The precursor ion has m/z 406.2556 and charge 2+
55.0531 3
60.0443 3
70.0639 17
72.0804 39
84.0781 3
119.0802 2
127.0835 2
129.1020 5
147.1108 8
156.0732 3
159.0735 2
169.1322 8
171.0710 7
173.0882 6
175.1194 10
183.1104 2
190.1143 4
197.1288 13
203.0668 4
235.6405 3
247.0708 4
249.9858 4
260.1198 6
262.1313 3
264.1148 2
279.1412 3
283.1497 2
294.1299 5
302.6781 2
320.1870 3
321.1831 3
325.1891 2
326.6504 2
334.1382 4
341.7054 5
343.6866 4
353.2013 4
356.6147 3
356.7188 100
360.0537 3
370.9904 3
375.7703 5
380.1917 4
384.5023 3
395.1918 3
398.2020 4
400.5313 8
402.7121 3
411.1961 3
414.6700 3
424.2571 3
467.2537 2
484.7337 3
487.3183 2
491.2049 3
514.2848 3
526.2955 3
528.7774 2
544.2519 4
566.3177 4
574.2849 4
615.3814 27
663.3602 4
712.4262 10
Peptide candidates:
1. VPGAVGAIK | 95%
Mods: none
Theoretical neutral mass: 810.4963 Da
Backbone bonds with an ion: 5 of 8
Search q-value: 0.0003
Order not fixed by the main ion series: G3-A4, G6-I8
Fragment annotation: 147.1108 (y1), 487.3183 (y5), 615.3814 (y7), 712.4262 (y8), 356.7188 (y8++), 197.1288 (b2), 325.1891 (b4), 424.2571 (b5), 129.1020 (y1-H2O), 169.1322 (a2), 70.0639 (imm. P), 72.0804 (imm. V)

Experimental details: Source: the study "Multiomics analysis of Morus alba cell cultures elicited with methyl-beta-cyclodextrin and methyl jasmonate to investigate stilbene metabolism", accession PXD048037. Source species: Morus alba. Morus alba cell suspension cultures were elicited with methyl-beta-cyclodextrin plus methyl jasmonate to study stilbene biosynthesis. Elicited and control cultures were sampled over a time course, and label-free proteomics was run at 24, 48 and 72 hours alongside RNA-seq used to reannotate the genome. Recorded for this sample: material: suspension culture cells; extract: total protein, phenol extraction, tryptic digest. The proteins underwent trypsin digestion. MS instrument: 6550 iFunnel Q-TOF LC/MS | fragmentation: CID.